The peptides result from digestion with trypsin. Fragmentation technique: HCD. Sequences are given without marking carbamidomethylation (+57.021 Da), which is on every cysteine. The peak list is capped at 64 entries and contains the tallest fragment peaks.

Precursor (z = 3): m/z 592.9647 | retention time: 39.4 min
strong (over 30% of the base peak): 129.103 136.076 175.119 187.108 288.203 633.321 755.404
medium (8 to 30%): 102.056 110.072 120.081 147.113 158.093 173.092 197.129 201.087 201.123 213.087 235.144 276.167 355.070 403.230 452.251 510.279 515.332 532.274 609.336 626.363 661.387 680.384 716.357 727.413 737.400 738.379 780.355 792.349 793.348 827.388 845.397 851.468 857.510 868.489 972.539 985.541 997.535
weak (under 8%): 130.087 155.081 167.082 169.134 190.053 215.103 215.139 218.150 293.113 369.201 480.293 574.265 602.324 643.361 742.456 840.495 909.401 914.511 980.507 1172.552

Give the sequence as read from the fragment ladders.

The neutral mass is 1775.872 Da for the 3+ precursor at m/z 592.9647.

Here is the y series, read from the C-terminus and starting from water plus a proton (19.018):
y1 175.119: +156.101 = R
y2 288.203: +113.084 = L/I
y3 403.230: +115.027 = D
y4 532.274: +129.044 = E
y5 633.321: +101.047 = T
y6 780.355: +147.034 = M(+15.99)
y7 909.401: +129.046 = E
Between the last y ion and the whole peptide (MH+): 867.48 = an unassigned stretch

b-ion ladder, read starting at the N-terminus, from a single proton (1.007):
b? 626.363: +625.356 = an unassigned stretch
b? 755.404: +129.041 = E
b? 868.489: +113.085 = L/I
b? 997.535: +129.046 = E

The steps fix [625.356 Da]ELEM[+15.9949]TEDLR, where a mass stands for residues that they leave open. Leu and Ile weigh the same, so both are written L.

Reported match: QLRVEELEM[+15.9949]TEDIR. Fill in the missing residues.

625.356: QLRVE, 625.355 by calculation
Total: 1775.872 Da calculated, 1775.872 Da from the precursor.

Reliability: secure
Peak identities: immonium E 102.06, y1-NH3 158.09, y1 175.12, y2 288.20, b6-H2O^2 369.20, y3 403.23, b4-NH3 480.29, y4 532.27, b5-NH3 609.34, b5 626.36, y5 633.32, y6-CH4SO 716.36, a6 727.41, b6-H2O 737.40, b6-NH3 738.38, b6 755.40, y6 780.36, a7 840.50, y7-CH4SO 845.40, b7-NH3 851.47, b7 868.49, y7 909.40, b8-NH3 980.51, b8 997.54
Likely co-fragmented peptide: AEAGDNLGALVR (2+, m/z 593.31): b2 201.09, y5 515.33, y7 742.46, y9 914.51, y10 985.54